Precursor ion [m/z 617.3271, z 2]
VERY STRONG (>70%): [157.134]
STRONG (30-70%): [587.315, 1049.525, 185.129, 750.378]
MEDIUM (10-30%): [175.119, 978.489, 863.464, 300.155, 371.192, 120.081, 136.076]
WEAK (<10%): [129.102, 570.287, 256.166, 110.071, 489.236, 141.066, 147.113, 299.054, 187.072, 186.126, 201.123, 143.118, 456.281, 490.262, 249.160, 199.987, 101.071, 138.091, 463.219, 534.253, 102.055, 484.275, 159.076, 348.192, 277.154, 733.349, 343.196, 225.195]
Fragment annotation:
175.119 y1
490.262 y4
587.315 y5
750.378 y6
863.464 y7
978.489 y8
1049.525 y9
185.129 b2
256.166 b3
371.192 b4
484.275 b5
570.287 y5-NH3
733.349 y6-NH3
157.134 a2
343.196 a4
456.281 a5
159.076 internal-AD-CO
187.072 internal-AD
201.123 internal-SL
249.160 internal-LY-CO
277.154 internal-LY
300.155 internal-IAD
463.219 internal-ADLY
489.236 internal-DLYP
136.076 Imm-Y
First choice: AIADLYPSLDR
Match confidence: confident, 99%
Not ruled out: nothing close
Modifications: none | Molecular formula: C55H88N14O18 | Calculated mass: 1232.6401 Da | Precursor error: -0.4 ppm | Share of listed intensity explained: 89% | Bond coverage: 7 of 10 | Protein: 3'-5' exoribonuclease YhaM (yhaM, O07521) | Location: 173-183 | Species: Bacillus subtilis | Measured neutral mass: 1232.640 Da | Residues whose order the peaks leave open: A1-I2, S8-D10

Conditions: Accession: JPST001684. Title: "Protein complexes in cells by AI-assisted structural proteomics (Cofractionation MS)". The sample was obtained from Bacillus subtilis subsp. subtilis str. 168. Experimental condition: strain: 168. The digesting enzyme was trypsin. Measurements were performed with Q Exactive as the instrument.